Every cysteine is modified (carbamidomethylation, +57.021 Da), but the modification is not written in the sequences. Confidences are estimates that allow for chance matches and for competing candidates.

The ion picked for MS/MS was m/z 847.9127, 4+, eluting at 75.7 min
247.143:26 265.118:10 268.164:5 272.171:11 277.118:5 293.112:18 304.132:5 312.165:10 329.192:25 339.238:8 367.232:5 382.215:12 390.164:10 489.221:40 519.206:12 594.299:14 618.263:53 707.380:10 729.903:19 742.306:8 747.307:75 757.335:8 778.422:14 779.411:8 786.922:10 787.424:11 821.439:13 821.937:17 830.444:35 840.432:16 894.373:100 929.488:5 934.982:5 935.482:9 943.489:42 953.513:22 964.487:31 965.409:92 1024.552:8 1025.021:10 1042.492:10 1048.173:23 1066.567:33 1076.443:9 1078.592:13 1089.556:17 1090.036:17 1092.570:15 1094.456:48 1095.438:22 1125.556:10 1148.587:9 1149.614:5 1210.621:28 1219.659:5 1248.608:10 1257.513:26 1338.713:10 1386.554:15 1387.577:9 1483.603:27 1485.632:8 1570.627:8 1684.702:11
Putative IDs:
1. FVPQRPDIAADKPLGVNSPEYEAFEECGPR, 99%
Modified residues: only the fixed ones; Molecular formula: C150H226N40O48S; Calculated monoisotopic mass: 3387.6194 Da; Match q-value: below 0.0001; Source protein: 4-hydroxy-4-methyl-2-oxoglutarate aldolase (PANT1444_LOCUS11995, A0A7S0EUQ9); Organism: Phaeocystis antarctica; Measured neutral mass: 3387.622 Da
What each peak is: 272.171 -> y2 | 329.192 -> y3 | 489.221 -> y4 | 618.263 -> y5 | 747.307 -> y6 | 894.373 -> y7 | 965.409 -> y8 | 1094.456 -> y9 | 1257.513 -> y10 | 1386.554 -> y11 | 1483.603 -> y12 | 742.306 -> y12^2 | 1570.627 -> y13 | 1048.173 -> y28^3 | 247.143 -> b2 | 840.432 -> b7 | 953.513 -> b8 | 1024.552 -> b9 | 1210.621 -> b11 | 1338.713 -> b12 | 312.165 -> y3-NH3 | 1076.443 -> y9-H2O | 265.118 -> int(EY-CO) | 268.164 -> int(PLG) | 277.118 -> int(FE) | 293.112 -> int(EY) | 339.238 -> int(KPL) | 367.232 -> int(PLGV) | 382.215 -> int(PQR) | 390.164 -> int(PEY) | 519.206 -> int(PEYE) | 594.299 -> int(PQRPD) | 707.380 -> int(PQRPDI)

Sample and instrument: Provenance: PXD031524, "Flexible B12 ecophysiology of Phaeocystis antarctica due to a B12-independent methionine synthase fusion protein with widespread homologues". The sample under study is from Phaeocystis antarctica. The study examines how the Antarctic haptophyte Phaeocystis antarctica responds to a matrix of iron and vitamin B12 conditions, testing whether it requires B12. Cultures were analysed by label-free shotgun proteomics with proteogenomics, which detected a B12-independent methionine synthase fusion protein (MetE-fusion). Enzyme: trypsin. Recorded on Q Exactive.